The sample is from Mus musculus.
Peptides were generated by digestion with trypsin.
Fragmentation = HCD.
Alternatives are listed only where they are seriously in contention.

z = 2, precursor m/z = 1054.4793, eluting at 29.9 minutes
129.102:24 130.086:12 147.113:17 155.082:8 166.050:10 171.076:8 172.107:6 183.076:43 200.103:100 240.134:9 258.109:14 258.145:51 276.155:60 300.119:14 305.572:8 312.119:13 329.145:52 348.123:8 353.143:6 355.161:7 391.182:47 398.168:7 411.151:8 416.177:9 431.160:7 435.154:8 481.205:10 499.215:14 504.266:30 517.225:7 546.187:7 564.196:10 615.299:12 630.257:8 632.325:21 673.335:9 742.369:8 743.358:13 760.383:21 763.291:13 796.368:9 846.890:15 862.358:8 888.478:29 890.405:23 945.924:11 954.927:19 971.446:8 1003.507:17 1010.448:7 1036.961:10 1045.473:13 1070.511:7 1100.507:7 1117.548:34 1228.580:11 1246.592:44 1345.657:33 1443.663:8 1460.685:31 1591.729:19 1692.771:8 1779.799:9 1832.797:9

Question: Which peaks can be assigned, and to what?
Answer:
147.113,y1 +K
276.155,y2 +E
391.182,y3 +D
504.266,y4 +L
632.325,y5 +Q
760.383,y6 +Q
888.478,y7 +K
1003.507,y8 +D
1117.548,y9 +N
1246.592,y10 +E
1345.657,y11 +V
673.335,y11^2
1460.685,y12 +D
1591.729,y13 +M
796.368,y13^2
1692.771,y14 +T
846.890,y14^2
1779.799,y15 +S
890.405,y15^2
954.927,y16^2 +E
200.103,b2 +AQ
329.145,b3 +E
416.177,b4 +S
517.225,b5 +T
763.291,b7 +MD
862.358,b8 +V
1832.797,b16
129.102,y1-18
130.086,y1-17
258.145,y2-18
615.299,y5-17
742.369,y6-18
743.358,y6-17
1228.580,y10-18
1443.663,y12-17
945.924,y16-18^2
1010.448,y17-17^2
183.076,b2-17
312.119,b3-17
398.168,b4-18
499.215,b5-18
630.257,b6-18
172.107,a2
1045.473,parent-18^2
258.109,internal-QE
348.123,internal-TMD
435.154,internal-STMD

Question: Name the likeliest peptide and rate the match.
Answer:
* AQESTMDVENDKQQLDEK: 0.99

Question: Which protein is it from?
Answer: Myosin-1 (Myh1, Q5SX40), residues 1069 to 1086.

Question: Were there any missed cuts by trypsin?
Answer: Yes, 1: after K12.